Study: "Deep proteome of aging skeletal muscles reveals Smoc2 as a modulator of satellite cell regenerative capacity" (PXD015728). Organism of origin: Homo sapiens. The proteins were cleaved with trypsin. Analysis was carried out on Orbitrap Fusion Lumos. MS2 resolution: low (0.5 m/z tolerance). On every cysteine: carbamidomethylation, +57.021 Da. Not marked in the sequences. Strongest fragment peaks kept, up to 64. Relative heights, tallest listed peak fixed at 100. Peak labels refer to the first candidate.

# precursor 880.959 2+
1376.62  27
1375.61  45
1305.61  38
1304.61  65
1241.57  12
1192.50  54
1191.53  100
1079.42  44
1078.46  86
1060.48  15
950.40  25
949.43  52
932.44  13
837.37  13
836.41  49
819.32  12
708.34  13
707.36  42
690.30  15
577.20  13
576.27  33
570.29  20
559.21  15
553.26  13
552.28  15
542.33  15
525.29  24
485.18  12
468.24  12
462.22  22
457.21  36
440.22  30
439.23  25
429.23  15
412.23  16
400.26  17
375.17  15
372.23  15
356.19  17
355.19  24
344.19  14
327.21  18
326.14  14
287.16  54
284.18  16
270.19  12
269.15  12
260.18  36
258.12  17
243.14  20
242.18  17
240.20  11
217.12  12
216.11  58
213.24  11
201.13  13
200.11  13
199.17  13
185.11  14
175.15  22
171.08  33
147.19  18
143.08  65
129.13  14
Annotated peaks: 147.19 y1+, 260.18 y2+, 375.17 y3+, 462.22 y4+, 576.27 y5+, 707.36 y6+, 836.41 y7+, 949.43 y8+, 1078.46 y9+, 1191.53 y10+, 1304.61 y11+, 1375.61 y12+, 171.08 b2+, 258.12 b3+, 457.21 b5+, 570.29 b6+, 129.13 y1-H2O+, 242.18 y2-H2O+, 243.14 y2-NH3+, 559.21 y5-NH3+, 690.30 y6-NH3+, 819.32 y7-NH3+, 932.44 y8-NH3+, 1060.48 y9-H2O+, 240.20 b3-H2O+, 439.23 b5-H2O+, 440.22 b5-NH3+, 552.28 b6-H2O+, 143.08 a2+, 429.23 a5+, 542.33 a6+, 577.20 y5+ M+1, 708.34 y6+ M+1, 837.37 y7+ M+1, 950.40 y8+ M+1, 1079.42 y9+ M+1, 1192.50 y10+ M+1, 1305.61 y11+ M+1, 1376.62 y12+ M+1
Plausible peptides:
1) GISQALLELEMNSDLK 0.99
PTMs: none
Explained intensity: 72%
Bond coverage: 14 of 15
Protein: Small ribosomal subunit protein eS7 (RPS7, P62081)
Protein positions: 22-37
Precursor neutral mass: 1759.903 Da